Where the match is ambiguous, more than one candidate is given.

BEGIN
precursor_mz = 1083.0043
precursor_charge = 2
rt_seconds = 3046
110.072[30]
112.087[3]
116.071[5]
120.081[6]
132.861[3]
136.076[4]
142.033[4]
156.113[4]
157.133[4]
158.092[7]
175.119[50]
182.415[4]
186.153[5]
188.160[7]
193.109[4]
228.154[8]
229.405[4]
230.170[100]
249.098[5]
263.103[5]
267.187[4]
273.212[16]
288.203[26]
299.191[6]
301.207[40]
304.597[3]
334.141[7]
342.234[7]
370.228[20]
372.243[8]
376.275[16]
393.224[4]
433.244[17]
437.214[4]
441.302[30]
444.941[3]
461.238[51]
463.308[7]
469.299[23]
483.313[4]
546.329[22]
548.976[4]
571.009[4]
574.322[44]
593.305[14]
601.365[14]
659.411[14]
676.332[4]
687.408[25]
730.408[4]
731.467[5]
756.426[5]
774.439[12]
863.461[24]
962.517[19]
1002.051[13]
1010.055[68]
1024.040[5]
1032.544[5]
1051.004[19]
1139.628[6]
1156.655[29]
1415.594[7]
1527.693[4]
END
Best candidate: [TMT6plex]-AC[Carbamidomethyl]LISMGYNM[Oxidation]GEAEFAR, 75%; or [TMT6plex]-AC[Carbamidomethyl]LISM[Oxidation]GYNMGEAEFAR, 25%
Localization is not certain.
Organism: Mus musculus
Observed mass: 2163.994 Da
Explained peaks (first sequence): 112.087 (Imm-R-NH3), 120.081 (Imm-F), 136.076 (Imm-Y), 158.092 (y1-NH3), 175.119 (y1), 230.170 (intact tag), 273.212 (a1), 301.207 (b1), 393.224 (y3), 433.244 (a2), 461.238 (b2), 546.329 (a3), 574.322 (b3), 593.305 (y5), 659.411 (a4), 687.408 (b4), 756.426 (b5-H2O), 774.439 (b5), 1051.004 (p-CH4SO^2+), 1527.693 (y14-CH4SO)

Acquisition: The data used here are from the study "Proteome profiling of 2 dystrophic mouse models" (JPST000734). Material from Mus musculus was analysed. Experimental condition: strain: C57BL/6 background; material: tibialis anterior muscle; health: mixed: healthy and Duchenne muscular dystrophy models; multiplexed genotypes: wild type, mdx, mdx52 (3 mice each); fraction: IEF fraction 55. Digestion: trypsin. Fragmentation: HCD; instrument: Q Exactive.